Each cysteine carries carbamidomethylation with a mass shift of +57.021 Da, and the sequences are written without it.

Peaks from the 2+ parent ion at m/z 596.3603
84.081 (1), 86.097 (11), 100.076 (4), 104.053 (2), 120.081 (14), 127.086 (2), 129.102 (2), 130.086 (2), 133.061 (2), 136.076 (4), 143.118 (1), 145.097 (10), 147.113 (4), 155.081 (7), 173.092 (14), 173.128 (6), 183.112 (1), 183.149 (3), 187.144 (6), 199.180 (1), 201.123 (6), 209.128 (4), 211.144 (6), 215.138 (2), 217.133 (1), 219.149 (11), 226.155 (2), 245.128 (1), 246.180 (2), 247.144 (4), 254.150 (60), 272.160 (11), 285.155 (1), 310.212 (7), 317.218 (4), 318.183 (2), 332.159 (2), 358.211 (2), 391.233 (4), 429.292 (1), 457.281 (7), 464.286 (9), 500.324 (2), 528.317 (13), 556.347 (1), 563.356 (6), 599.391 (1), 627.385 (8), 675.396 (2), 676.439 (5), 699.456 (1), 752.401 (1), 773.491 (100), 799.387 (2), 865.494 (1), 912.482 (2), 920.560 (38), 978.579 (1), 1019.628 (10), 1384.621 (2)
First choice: ATVFPLVFAVK - high
Calculated mass: 1190.7063 Da
Intensity explained: 87%
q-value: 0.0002
Explained peaks:
| m/z | ion |
|---|---|
| 84.081 | Imm-K-NH3 |
| 86.097 | Imm-L/I |
| 120.081 | Imm-F |
| 129.102 | y1-H2O |
| 130.086 | y1-NH3 |
| 145.097 | a2 |
| 147.113 | y1 |
| 155.081 | b2-H2O |
| 173.092 | b2 |
| 173.128 | int(TV-CO) |
| 183.112 | int(TV-H2O) |
| 183.149 | int(PL-CO) |
| 201.123 | int(TV) |
| 211.144 | int(PL) |
| 217.133 | int(FP-CO) |
| 219.149 | int(VF-CO) |
| 245.128 | int(FP) |
| 246.180 | y2 |
| 247.144 | int(VF) |
| 254.150 | b3-H2O |
| 272.160 | b3 |
| 310.212 | int(PLV) |
| 317.218 | y3 |
| 318.183 | int(VFA) |
| 358.211 | int(FPL) |
| 457.281 | int(VFPL) |
| 464.286 | y4 |
| 528.317 | int(PLVFA) |
| 563.356 | y5 |
| 627.385 | int(PLVFAV) |
| 676.439 | y6 |
| 773.491 | y7 |
| 920.560 | y8 |
| 1019.628 | y9 |

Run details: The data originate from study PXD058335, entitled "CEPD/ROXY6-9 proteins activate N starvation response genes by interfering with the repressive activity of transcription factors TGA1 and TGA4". Species: Arabidopsis thaliana. Conditions of this sample: strain: Col-0; material: root; treatment: biotin 150 µM, 1 h; extract: streptavidin pull-down of biotinylated proteins. Proteins were subjected to digestion with trypsin. Run on Q Exactive HF. Fragment m/z values are singly charged equivalents where a charge could be assigned, and as recorded otherwise.